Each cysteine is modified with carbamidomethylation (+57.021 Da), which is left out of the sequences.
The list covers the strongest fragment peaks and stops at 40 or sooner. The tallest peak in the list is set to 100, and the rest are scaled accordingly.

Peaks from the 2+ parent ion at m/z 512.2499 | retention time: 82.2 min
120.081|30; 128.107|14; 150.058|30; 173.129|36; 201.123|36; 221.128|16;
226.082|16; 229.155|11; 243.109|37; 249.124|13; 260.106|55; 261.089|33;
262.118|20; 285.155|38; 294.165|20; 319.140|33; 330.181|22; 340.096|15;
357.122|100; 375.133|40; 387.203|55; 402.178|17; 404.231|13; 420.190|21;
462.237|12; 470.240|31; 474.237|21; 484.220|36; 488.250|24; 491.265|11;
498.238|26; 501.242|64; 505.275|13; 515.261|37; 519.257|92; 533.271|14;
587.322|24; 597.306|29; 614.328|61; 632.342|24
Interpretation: VTFNGLNQM (99%)
PTMs: none; Theoretical neutral mass: 1022.4855 Da; Error: -0.3 ppm; Protein match: Decorin (DCN, P07585); Species: Homo sapiens; Peptide ends: one end was not made by the enzyme; Residues whose order the peaks leave open: V1-T2, F3-N4, N7-Q8
Assigned peaks: 150.058 -> y1; 201.123 -> b2; 462.237 -> b4; 519.257 -> b5; 632.342 -> b6; 260.106 -> y2-H2O; 261.089 -> y2-NH3; 375.133 -> y3-NH3; 330.181 -> b3-H2O; 501.242 -> b5-H2O; 614.328 -> b6-H2O; 173.129 -> a2; 491.265 -> a5; 285.155 -> internal NGL; 319.140 -> internal FNG; 420.190 -> internal TFNG; 120.081 -> F immonium

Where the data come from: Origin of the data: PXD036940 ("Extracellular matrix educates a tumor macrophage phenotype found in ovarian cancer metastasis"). The sample was prepared from Homo sapiens. Experimental condition: clinical group: ovarian cancer metastasis; extract: ECM enrichment, urea solubilization, trypsin digest. enzyme=trypsin. The experiment used Q Exactive as its mass spectrometer.